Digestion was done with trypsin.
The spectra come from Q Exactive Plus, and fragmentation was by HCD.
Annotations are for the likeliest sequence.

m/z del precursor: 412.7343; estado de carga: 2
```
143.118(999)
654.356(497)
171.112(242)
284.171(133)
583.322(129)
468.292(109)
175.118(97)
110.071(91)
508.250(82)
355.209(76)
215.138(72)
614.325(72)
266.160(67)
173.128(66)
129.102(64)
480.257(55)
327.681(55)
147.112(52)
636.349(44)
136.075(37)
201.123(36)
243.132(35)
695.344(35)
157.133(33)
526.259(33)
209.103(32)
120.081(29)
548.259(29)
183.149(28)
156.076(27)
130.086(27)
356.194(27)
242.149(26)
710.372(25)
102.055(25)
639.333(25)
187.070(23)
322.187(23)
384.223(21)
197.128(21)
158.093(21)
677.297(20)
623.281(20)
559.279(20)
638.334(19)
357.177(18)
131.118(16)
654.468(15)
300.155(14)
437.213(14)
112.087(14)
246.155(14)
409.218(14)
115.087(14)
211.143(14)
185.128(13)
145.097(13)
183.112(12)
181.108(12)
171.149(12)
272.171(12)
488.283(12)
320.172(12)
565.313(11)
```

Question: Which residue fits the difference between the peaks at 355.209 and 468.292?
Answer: Spacing 113.083 -> leucine or isoleucine (L/I), residue mass 113.084.

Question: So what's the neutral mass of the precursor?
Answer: 823.454 Da; that is (m/z − 1.00728) times 2.

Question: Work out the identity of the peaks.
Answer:
- y1, 147.11
- y2, 284.17
- y3, 355.21
- y4, 468.29
- y5, 583.32
- y6, 654.36
- y6++, 327.68
- y7++, 384.22
- b2, 171.11
- b3, 242.15
- b4, 357.18
- y1-H2O, 129.10
- y1-NH3, 130.09
- y2-H2O, 266.16
- y5-H2O, 565.31
- y6-H2O, 636.35
- a2, 143.12
- internal-IA-CO, 157.13
- internal-AH-CO, 181.11
- internal-IA, 185.13
- internal-AD, 187.07
- internal-AH, 209.10
- internal-IAD, 300.16
- internal-IAH, 322.19
- internal-DIAH, 437.21
- imm. H, 110.07

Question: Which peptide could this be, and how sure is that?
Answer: GIADIAHK, secure